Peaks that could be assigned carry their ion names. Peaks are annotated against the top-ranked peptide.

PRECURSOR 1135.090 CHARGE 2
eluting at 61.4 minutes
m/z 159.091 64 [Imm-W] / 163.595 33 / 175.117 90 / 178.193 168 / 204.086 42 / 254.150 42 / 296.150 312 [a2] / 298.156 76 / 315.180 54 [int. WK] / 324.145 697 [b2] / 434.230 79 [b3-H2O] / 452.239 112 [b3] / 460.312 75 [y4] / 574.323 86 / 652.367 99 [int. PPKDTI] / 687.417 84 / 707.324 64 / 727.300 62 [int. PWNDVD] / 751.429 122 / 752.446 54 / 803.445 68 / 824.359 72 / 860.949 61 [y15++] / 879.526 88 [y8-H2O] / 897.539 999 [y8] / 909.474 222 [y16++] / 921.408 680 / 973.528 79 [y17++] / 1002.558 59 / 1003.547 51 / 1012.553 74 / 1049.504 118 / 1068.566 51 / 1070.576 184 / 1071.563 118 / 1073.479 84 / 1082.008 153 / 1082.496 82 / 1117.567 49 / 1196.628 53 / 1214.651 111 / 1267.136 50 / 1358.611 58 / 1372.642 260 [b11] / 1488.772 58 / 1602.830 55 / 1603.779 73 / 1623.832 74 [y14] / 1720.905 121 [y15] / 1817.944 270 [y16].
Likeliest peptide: HWKPPPWNDVDPPKDTIVK
ID confidence: very likely, 90%
Monoisotopic mass: 2268.1691 Da
Share of listed intensity explained: 54%
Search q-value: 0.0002
Protein: NADH dehydrogenase [ubiquinone] iron-sulfur protein 2, mitochondrial (NDUFS2, O75306)
Location: 60-78
Protein's organism: Homo sapiens
Peptide ends: one end was not made by the enzyme
Order not fixed by the main ion series: H1-W2, P6-D11, P12-D15, T16-K19

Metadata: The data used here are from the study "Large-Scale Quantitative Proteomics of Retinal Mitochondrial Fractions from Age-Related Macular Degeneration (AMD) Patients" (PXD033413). Taxon: Homo sapiens. Sample conditions: material: retinal pigment epithelium, organelle-enriched fraction; clinical group: no AMD (Minnesota Grading System stage 1). Proteolysis was carried out with trypsin. Data acquired on Orbitrap Fusion Lumos.